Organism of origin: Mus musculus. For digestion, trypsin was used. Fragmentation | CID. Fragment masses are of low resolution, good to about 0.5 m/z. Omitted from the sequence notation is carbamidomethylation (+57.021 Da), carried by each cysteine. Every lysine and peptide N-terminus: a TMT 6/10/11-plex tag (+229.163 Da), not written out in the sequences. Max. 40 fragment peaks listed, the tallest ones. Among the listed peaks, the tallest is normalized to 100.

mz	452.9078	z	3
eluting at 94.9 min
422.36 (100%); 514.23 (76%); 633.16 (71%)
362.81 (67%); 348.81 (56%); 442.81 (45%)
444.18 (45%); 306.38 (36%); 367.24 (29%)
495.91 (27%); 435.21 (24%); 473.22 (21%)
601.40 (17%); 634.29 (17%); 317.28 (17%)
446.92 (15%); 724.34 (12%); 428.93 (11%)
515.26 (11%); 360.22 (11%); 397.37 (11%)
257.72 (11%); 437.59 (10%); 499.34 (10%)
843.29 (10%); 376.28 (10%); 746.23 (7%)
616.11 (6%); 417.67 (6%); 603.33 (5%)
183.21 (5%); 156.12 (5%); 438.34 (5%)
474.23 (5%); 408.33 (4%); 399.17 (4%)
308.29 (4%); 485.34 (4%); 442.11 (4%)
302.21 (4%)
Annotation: 156.12 (y(1)+), 360.22 (y(3)+), 473.22 (y(4)+), 633.16 (y(5)+), 317.28 (y(5)++), 746.23 (y(6)+), 843.29 (y(7)+), 422.36 (y(7)++), 495.91 (y(8)++), 367.24 (b(1)+), 514.23 (b(2)+), 257.72 (b(2)++), 306.38 (b(3)++), 724.34 (b(4)+), 362.81 (b(4)++), 442.81 (b(5)++), 499.34 (b(6)++), 601.40 (b(8)++), 446.92 (precursor-H2O+++), 474.23 (y(4)+ isotope), 515.26 (b(2)+ isotope), 634.29 (y(5)+ isotope)
Candidates, best first: {"HFPICIFGH": "99%"}
Modifications: only the fixed ones | Error: +0.3 ppm | Share of listed intensity explained: 74% | Backbone bonds with an ion: 7 of 8 | Protein match: Phosphofurin acidic cluster sorting protein 2 (Pacs2, Q3V3Q7) | Residues: 849-857 | Organism: Mus musculus | Precursor neutral mass: 1355.702 Da | Stretches of unproven order: F7-G8